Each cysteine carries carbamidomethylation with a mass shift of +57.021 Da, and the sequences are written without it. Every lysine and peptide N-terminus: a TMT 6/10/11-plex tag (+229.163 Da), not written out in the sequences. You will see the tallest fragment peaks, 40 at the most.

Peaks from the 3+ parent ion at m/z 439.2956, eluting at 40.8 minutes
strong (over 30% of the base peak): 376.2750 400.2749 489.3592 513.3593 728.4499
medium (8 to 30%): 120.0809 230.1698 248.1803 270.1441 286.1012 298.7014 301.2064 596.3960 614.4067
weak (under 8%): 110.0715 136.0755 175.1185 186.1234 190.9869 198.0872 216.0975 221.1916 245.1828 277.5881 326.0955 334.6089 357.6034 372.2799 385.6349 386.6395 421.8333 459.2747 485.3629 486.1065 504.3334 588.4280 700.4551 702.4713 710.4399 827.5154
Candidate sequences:
  AVITNVLK [99%]
Precursor error: +0.7 ppm; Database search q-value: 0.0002; Source protein: DNA-binding protein (DQK91_02455, A0A6P1ZLI1); Residues: 71-78
Explained peaks: 376.2750 y_1+ | 489.3592 y_2+ | 728.4499 b_5+ | 513.3593 b_3+ | 400.2749 b_2+ | 230.1698 cleaved tag | 614.4067 b_4+ | 596.3960 b_4-H2O+ | 301.2064 b_1+ | 588.4280 y_3+ | 710.4399 b_5-H2O+ | 216.0975 internal TN | 198.0872 internal TN-H2O | 827.5154 b_6+ | 700.4551 a_5+ | 702.4713 y_4+ | 245.1828 y_2++ | 372.2799 a_2+ | 485.3629 a_3+

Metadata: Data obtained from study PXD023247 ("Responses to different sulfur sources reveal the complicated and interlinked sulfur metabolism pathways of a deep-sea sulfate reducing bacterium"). Derived from Oceanidesulfovibrio marinus. Conditions of this sample: run type: fraction series; strain: CS1; material: cells. The protease used was trypsin. Instrument = Q Exactive Plus; fragmentation = HCD.